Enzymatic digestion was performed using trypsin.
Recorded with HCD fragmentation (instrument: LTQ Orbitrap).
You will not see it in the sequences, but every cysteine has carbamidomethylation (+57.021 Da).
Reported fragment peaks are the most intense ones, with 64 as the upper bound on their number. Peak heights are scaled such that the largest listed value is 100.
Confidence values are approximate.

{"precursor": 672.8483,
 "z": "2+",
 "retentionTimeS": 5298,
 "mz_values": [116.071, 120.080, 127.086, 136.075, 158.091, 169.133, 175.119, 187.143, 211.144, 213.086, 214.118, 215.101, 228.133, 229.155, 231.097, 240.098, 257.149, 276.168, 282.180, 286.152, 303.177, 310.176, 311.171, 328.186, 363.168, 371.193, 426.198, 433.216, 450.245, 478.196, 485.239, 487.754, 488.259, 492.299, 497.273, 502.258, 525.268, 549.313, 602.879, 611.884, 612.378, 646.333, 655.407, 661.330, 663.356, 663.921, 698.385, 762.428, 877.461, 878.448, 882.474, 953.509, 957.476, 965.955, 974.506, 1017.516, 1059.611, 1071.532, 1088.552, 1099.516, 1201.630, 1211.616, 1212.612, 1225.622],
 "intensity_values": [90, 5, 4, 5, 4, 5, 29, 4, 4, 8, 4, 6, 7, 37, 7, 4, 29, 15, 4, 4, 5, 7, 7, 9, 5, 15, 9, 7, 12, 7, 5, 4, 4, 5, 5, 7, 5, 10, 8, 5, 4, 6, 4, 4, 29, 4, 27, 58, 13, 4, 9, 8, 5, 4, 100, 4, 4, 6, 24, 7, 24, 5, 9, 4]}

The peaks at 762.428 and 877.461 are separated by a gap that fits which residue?
The step is 115.033; aspartate (D) has residue mass 115.027 and matches it.

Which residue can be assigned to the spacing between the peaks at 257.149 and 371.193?
Delta = 114.044; match: asparagine (N) (residue mass 114.043).

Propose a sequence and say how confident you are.
1. [+28.0313]-DLNPDVNVFQR, probability 90%

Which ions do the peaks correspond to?
116.071 -> a1+, 120.080 -> imm. F, 158.091 -> y1-NH3+, 175.119 -> y1+, 213.086 -> int. PD, 214.118 -> int. VN, 215.101 -> int. DV, 228.133 -> int. LN, 229.155 -> a2+, 257.149 -> b2+, 286.152 -> y2-NH3+, 303.177 -> y2+, 371.193 -> b3+, 426.198 -> int. NPDV, 433.216 -> y3-NH3+, 450.245 -> y3+, 487.754 -> y8++, 488.259 -> y8++ isotope, 525.268 -> int. PDVNV, 549.313 -> y4+, 646.333 -> y5-NH3+, 663.356 -> y5+, 762.428 -> y6+, 877.461 -> y7+, 957.476 -> y8-NH3+, 974.506 -> y8+, 1071.532 -> y9-NH3+, 1088.552 -> y9+, 1201.630 -> y10+

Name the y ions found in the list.
y1, y2, y3, y4, y5, y6, y7, y8, y9 and y10.

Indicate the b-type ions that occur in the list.
b2 and b3.